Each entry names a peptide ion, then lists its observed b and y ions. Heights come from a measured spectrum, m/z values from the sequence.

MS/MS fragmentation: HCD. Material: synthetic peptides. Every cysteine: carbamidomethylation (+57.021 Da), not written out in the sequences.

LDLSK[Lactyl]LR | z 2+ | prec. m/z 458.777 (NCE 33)
BEGIN PEAKS
175.119/36 <y1>
229.118/32 <b2>
288.203/13 <y2>
342.202/2 <b3>
429.234/2 <b4>
488.319/21 <y3>
575.351/89 <y4>
688.435/100 <y5>
803.462/87 <y6>
END PEAKS

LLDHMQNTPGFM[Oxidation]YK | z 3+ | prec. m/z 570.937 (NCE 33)
BEGIN PEAKS
147.113/9 <y1>
227.175/11 <b2>
310.176/13 <y2>
342.202/3 <b3>
379.681/47 <y6^2>
426.705/5 <b7^2>
457.212/9 <y3>
477.229/5 <b8^2>
479.261/13 <b4>
604.280/10 <y4>
610.302/18 <b5>
661.301/33 <y5>
738.360/28 <b6>
758.354/100 <y6>
852.403/31 <b7>
859.402/2 <y7>
953.451/8 <b8>
END PEAKS

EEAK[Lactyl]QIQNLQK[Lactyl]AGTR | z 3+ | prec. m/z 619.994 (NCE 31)
BEGIN PEAKS
175.119/34 <y1>
259.092/9 <b2>
302.674/5 <y5^2>
329.656/5 <b5^2>
330.130/4 <b3>
333.188/47 <y3>
366.704/1 <y6^2>
386.198/9 <b6^2>
404.225/56 <y4>
423.246/12 <y7^2>
450.227/1 <b7^2>
530.246/7 <b4>
544.296/1 <y9^2>
563.791/6 <b9^2>
604.341/100 <y5>
658.304/33 <b5>
664.868/7 <y11^2>
732.400/84 <y6>
771.388/12 <b6>
800.444/1 <y13^2>
842.431/4 <b14^2>
845.484/23 <y7>
899.447/2 <b7>
959.527/53 <y8>
1013.490/10 <b8>
1126.574/4 <b9>
1200.670/2 <y10>
END PEAKS

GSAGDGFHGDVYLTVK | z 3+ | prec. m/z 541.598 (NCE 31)
BEGIN PEAKS
145.061/100 <b2>
147.113/30 <y1>
216.098/8 <b3>
246.181/2 <y2>
273.119/1 <b4>
347.229/1 <y3>
388.146/61 <b5>
460.313/1 <y4>
516.280/1 <y9^2>
618.325/3 <y11^2>
704.349/13 <y13^2>
722.445/1 <y6>
738.841/1 <b15^2>
739.867/8 <y14^2>
783.383/1 <y15^2>
786.317/1 <b9>
837.472/1 <y7>
1031.552/1 <y9>
END PEAKS

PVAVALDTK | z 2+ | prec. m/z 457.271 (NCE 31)
BEGIN PEAKS
147.113/17 <y1>
197.128/64 <b2>
248.160/60 <y2>
268.166/31 <b3>
363.187/13 <y3>
367.234/9 <b4>
408.745/1 <y8^2>
438.271/7 <b5>
476.271/10 <y4>
547.309/20 <y5>
551.355/3 <b6>
646.377/18 <y6>
666.382/9 <b7>
717.414/100 <y7>
816.483/26 <y8>
END PEAKS

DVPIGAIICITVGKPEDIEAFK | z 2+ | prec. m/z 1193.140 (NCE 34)
BEGIN PEAKS
147.113/12 <y1>
215.103/12 <b2>
294.181/19 <y2>
312.155/33 <b3>
365.218/29 <y3>
425.239/5 <b4>
482.261/11 <b5>
494.261/17 <y4>
553.298/59 <b6>
607.345/17 <y5>
666.382/27 <b7>
722.372/10 <y6>
779.466/14 <b8>
803.911/3 <y14^2>
860.453/5 <y15^2>
916.995/4 <y16^2>
939.497/13 <b9>
948.467/100 <y8>
952.514/4 <y17^2>
981.024/5 <y18^2>
1052.581/4 <b10>
1076.562/15 <y9>
1086.093/18 <y20^2>
1133.584/65 <y10>
1153.629/4 <b11>
1232.652/27 <y11>
1333.700/49 <y12>
1446.784/23 <y13>
1606.815/45 <y14>
1719.899/29 <y15>
1832.983/11 <y16>
1961.041/6 <y18>
END PEAKS

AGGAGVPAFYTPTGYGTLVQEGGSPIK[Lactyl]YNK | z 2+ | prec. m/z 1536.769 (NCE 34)
BEGIN PEAKS
129.066/9 <b2>
147.113/6 <y1>
186.087/22 <b3>
257.124/14 <b4>
261.156/30 <y2>
314.146/95 <b5>
413.214/47 <b6>
424.219/54 <y3>
510.267/6 <b7>
624.335/76 <y4>
728.373/10 <b9>
834.472/100 <y6>
891.436/5 <b10>
921.504/22 <y7>
978.525/22 <y8>
1035.547/59 <y9>
1164.589/34 <y10>
1247.605/6 <b14>
1292.648/22 <y11>
1391.717/19 <y12>
1504.801/11 <y13>
1662.870/20 <y15>
1882.954/5 <y17>
END PEAKS

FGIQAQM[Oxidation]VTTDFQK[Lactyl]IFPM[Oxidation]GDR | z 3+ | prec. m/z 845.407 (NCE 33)
BEGIN PEAKS
175.119/30 <y1>
205.097/5 <b2>
296.131/27 <y5^2>
318.181/8 <b3>
347.167/10 <y3>
369.666/8 <y6^2>
446.240/9 <b4>
494.203/7 <y4>
517.277/9 <b5>
591.255/81 <y5>
645.336/7 <b6>
738.324/100 <y6>
792.371/14 <b7>
842.406/11 <b14^2>
851.408/57 <y7>
891.439/18 <b8>
992.487/7 <b9>
1051.524/26 <y8>
1093.535/5 <b10>
1094.526/2 <b18^2>
1179.583/10 <y9>
1208.562/18 <b11>
1355.630/7 <b12>
1483.689/10 <b13>
END PEAKS

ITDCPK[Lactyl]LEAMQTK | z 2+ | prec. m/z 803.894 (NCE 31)
BEGIN PEAKS
147.113/75 <y1>
215.139/55 <b2>
248.160/44 <y2>
330.166/33 <b3>
354.173/12 <y6^2>
376.219/4 <y3>
490.197/15 <b4>
507.260/21 <y4>
559.300/96 <y9^2>
578.297/43 <y5>
707.339/56 <y6>
820.423/22 <y7>
900.450/1 <b7>
1020.539/13 <y8>
1029.492/2 <b8>
1117.592/100 <y9>
1277.623/2 <y10>
END PEAKS

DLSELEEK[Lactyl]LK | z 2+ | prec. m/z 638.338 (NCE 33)
BEGIN PEAKS
147.113/87 <y1>
229.118/100 <b2>
260.197/18 <y2>
316.150/24 <b3>
460.313/35 <y3>
524.282/12 <y8^2>
558.277/9 <b5>
589.356/19 <y4>
718.398/48 <y5>
831.482/47 <y6>
960.525/15 <y7>
1047.557/85 <y8>
END PEAKS

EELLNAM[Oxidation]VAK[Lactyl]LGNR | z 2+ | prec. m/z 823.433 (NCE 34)
BEGIN PEAKS
175.119/100 <y1>
259.092/71 <b2>
346.183/26 <y3>
372.177/18 <b3>
459.267/17 <y4>
730.421/32 <y6>
829.489/22 <y7>
1047.562/12 <y9>
1161.604/65 <y10>
1187.598/21 <b10>
END PEAKS

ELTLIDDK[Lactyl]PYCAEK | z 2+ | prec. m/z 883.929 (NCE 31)
BEGIN PEAKS
147.113/42 <y1>
243.134/100 <b2>
276.155/17 <y2>
344.182/94 <b3>
347.193/32 <y3>
457.266/28 <b4>
549.290/1 <b9^2>
670.286/19 <y5>
685.377/5 <b6>
767.339/5 <y6>
1082.482/3 <y8>
1310.593/2 <y10>
1423.677/1 <y11>
END PEAKS